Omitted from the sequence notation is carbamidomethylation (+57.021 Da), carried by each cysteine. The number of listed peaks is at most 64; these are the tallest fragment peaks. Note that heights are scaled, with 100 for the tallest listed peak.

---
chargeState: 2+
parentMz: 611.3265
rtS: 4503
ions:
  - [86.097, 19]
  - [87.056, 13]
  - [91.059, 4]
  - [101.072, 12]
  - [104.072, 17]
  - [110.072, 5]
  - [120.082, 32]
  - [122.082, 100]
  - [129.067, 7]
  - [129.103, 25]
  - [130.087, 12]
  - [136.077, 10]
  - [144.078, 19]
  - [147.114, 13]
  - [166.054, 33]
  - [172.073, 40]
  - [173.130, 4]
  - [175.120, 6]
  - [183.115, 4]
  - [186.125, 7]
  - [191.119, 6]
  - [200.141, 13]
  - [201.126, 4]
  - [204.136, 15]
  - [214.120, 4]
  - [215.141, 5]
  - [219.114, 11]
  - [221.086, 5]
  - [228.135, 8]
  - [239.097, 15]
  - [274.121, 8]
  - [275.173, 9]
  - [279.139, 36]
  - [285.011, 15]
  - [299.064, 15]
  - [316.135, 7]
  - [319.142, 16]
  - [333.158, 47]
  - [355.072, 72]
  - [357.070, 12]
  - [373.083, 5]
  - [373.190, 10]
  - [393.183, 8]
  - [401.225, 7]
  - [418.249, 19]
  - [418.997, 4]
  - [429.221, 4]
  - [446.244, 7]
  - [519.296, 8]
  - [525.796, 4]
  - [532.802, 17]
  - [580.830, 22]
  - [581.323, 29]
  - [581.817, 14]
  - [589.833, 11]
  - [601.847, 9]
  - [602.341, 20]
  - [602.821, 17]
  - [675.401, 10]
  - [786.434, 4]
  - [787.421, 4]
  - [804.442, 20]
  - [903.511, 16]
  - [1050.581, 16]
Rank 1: [Carbamyl]-QFVERPFAGK
Match probability: 0.90
Alternatives: nothing close
Modified residues: carbamylation on the N-terminus
Calculated monoisotopic mass: 1220.6302 Da
Mass error: +6.7 ppm
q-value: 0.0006
Observed mass: 1220.638 Da
Labelled peaks:
ion	m/z
b1	172.073
imm F	120.082
y1-18	129.103
y7	804.442
a1	144.078
b2	319.142
y9	1050.581
y8	903.511
y2	204.136
y1	147.114
y1-17	130.087
imm Q	101.072
y6	675.401
internal PFAG	373.190
y3	275.173
y5	519.296
y2-18	186.125
y7-17	787.421
y9^2	525.796
y7-18	786.434

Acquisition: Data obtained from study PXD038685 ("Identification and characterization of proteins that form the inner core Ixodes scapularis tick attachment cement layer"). The study's record names Ixodes scapularis and Oryctolagus cuniculus. Sample conditions: extract: urea protein extract, trypsin digest. Enzyme: trypsin. Spectra were acquired on Q Exactive HF.